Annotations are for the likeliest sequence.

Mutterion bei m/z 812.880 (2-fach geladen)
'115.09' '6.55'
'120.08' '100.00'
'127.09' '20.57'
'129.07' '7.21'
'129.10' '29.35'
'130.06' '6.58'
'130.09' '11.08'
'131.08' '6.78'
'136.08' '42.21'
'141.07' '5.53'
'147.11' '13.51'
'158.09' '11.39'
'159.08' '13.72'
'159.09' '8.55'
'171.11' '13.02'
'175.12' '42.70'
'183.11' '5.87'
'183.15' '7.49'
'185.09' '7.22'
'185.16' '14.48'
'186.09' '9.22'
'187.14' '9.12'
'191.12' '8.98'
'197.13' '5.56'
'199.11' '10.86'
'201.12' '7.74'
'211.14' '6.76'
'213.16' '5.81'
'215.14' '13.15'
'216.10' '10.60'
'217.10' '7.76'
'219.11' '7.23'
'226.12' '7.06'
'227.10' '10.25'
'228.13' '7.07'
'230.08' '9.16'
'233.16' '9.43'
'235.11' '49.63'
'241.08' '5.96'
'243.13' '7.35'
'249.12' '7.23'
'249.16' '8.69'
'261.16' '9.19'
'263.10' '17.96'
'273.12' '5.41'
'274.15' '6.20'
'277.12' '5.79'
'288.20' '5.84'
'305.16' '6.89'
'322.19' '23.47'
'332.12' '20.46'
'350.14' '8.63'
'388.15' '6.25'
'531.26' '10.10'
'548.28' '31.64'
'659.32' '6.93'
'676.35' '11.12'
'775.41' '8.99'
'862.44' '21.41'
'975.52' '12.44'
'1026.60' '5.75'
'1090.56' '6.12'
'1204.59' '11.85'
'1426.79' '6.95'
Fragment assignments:
Imm-F: 120.08
a2: 235.11
y1: 175.12
y4: 548.28
y2: 322.19
y7: 862.44
b3-H2O: 332.12
b2: 263.10
internal SA: 159.08
y8: 975.52
y10: 1204.59
y1-NH3: 158.09
y5: 676.35
internal PE-CO: 199.11
internal PE: 227.10
y4-NH3: 531.26
internal AN: 186.09
internal ND: 230.08
y6: 775.41
b3: 350.14
internal LS: 201.12
internal EF-CO: 249.12
internal VQ: 228.13
internal QP: 226.12
y5-NH3: 659.32
y2-NH3: 305.16
internal SA-CO: 131.08
internal SAND: 388.15
y9: 1090.56
internal LS-H2O: 183.11
internal EF: 277.12
internal SA-H2O: 141.07
internal SAN: 273.12
Peptide candidates: {"DFSANDLSVQPEFR": "good, 90%"}
Modifications: none
Calculated monoisotopic mass: 1623.7529 Da
Explained intensity: 61%
Bonds covered: 11 of 13
Observed mass: 1623.745 Da

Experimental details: For digestion, trypsin was used. Fragmentation mode: HCD.